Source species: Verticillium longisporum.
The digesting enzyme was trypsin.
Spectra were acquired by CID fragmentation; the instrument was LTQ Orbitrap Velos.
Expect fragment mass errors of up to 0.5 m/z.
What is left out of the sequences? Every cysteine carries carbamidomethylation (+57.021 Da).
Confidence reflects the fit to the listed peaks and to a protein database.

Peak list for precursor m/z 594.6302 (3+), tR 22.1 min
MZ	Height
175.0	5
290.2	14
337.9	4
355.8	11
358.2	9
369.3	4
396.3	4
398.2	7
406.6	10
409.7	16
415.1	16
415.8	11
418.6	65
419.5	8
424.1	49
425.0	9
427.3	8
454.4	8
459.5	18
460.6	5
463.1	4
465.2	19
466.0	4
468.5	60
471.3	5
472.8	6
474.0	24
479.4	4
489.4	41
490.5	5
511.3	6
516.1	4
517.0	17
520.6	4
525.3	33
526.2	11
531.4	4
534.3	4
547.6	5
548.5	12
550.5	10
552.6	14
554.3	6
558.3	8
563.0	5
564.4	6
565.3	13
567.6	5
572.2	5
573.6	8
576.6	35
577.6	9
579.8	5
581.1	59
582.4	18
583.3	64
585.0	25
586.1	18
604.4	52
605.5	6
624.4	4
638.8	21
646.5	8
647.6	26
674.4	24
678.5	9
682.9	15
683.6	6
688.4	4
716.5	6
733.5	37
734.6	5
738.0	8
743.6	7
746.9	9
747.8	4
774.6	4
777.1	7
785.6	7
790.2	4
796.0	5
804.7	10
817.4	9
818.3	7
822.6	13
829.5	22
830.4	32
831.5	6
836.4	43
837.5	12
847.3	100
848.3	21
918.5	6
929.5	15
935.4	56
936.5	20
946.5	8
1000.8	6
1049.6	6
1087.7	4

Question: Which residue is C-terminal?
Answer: Arginine, i.e. R.

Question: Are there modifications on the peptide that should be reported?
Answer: Nope.

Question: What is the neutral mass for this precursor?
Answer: Applying (m/z − 1.00728) × 3 yields 1780.869 Da.

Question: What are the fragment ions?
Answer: 175.0 (y(1) +R) | 290.2 (y(2) +D) | 489.4 (y(4) +AQ) | 604.4 (y(5) +D) | 733.5 (y(6) +E) | 847.3 (y(7) +N) | 946.5 (y(8) +V) | 474.0 (y(8)++) | 785.6 (y(14)++) | 550.5 (b(5)) | 678.5 (b(6) +Q) | 836.4 (b(8) +SA) | 935.4 (b(9) +V) | 468.5 (b(9)++) | 1049.6 (b(10) +N) | 525.3 (b(10)++) | 647.6 (b(12)++ +ED) | 682.9 (b(13)++ +A) | 746.9 (b(14)++ +Q) | 804.7 (b(15)++ +D) | 471.3 (y(4)-H2O) | 829.5 (y(7)-H2O) | 459.5 (b(9)-H2O++) | 581.1 (b(11)-H2O++) | 418.6 (y(3) or b(8)++) | 490.5 (y(4) M+1) | 605.5 (y(5) M+1) | 734.6 (y(6) M+1) | 837.5 (b(8) M+1) | 848.3 (y(7) M+1) | 936.5 (b(9) M+1)

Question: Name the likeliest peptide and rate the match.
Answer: LVLHSQSAVNEDAQDR - 0.99

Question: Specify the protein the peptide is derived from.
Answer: Major facilitator superfamily (MFS) profile domain-containing protein (BN1708_012037, A0A0G4L5Q2), residues 639 to 654 (not unique: other genes encoding it, 1).

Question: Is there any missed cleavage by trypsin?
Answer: Zero missed sites.